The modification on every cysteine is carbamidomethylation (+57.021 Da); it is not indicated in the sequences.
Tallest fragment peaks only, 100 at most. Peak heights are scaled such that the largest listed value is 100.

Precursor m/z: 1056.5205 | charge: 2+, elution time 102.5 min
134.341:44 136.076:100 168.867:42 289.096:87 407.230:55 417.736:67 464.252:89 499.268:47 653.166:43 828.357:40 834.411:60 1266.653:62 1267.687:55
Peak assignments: y(3) 407.230, y(4) 464.252, y(11) 1266.653, b(3) 289.096, b(8)-H2O 828.357, imm(Y) 136.076
Candidate peptides:
1. CGASVEELGDQYILLGPYK	low
Observed mass: 2111.026 Da

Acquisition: The proteins had been digested by trypsin. Mass spectrometer: Q Exactive HF.